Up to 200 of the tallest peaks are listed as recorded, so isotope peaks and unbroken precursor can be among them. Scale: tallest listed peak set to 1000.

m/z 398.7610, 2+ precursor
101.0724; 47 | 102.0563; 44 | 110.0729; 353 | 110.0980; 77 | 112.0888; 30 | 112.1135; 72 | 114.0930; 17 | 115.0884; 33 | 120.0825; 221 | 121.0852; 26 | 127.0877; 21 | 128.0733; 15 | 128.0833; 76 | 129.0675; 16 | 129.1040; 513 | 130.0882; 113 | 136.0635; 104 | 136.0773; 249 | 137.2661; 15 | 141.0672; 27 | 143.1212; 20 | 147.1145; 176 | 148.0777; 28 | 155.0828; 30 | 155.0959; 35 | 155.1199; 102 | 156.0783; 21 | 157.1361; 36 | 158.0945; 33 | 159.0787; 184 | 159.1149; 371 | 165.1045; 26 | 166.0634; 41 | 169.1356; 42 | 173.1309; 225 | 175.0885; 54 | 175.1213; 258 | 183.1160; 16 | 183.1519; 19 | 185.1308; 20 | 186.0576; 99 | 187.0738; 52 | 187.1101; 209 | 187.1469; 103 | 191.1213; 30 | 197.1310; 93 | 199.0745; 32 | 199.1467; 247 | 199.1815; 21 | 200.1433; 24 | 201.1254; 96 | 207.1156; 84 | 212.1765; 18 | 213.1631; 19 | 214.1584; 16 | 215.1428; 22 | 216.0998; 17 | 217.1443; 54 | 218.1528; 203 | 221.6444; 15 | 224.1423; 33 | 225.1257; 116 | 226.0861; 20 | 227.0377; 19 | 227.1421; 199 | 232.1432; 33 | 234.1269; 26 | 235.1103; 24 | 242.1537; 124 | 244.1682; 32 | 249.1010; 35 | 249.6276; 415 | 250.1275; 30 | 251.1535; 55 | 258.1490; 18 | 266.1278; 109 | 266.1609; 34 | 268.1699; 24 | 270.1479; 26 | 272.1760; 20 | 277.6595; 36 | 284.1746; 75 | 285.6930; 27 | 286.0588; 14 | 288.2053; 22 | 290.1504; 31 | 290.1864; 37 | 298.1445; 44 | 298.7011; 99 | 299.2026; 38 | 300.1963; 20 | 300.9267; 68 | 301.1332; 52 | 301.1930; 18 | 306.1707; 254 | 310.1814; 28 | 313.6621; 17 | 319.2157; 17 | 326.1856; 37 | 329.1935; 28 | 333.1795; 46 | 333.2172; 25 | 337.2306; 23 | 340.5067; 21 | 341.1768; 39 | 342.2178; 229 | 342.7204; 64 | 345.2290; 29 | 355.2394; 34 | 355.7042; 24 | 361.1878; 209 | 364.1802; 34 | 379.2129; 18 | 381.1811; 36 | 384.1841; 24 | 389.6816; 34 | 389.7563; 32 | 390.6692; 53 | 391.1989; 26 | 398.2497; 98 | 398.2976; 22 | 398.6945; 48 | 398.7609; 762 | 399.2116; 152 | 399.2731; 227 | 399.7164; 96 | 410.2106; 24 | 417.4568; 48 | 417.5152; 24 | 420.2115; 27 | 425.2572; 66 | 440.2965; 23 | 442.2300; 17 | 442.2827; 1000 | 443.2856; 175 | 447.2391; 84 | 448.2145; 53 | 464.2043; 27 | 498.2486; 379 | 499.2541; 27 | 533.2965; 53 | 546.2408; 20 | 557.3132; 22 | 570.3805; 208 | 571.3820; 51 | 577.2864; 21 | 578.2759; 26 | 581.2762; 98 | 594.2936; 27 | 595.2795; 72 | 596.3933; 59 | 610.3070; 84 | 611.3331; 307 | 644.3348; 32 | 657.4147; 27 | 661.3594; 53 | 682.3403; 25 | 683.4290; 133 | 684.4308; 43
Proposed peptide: LIQPGIR
ID confidence: moderate
Lower-ranked matches: LQIPGIR [very low]
Fragment assignments under the best match: Q immonium 101.0724, R-NH3 immonium 112.0888, y1-NH3 158.0945, y1 175.1213, a2 199.1815, y4++ 221.6444, y2 288.2053, b3-H2O 337.2306, y6++ 342.2178, y6++ 13C 342.7204, y3 345.2290, b3 355.2394, p-H2O++ 389.7563, p++ 398.7609, y4-NH3 425.2572, y4 442.2827, y4 13C 443.2856, y6 683.4290, y6 13C 684.4308

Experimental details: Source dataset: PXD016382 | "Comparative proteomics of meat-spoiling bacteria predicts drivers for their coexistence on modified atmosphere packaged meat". Experimental condition: material: bacterial cells; medium: meat simulation medium; time: exponential growth phase. Protease used: trypsin. Instrument: Q Exactive HF-X; fragmentation: HCD.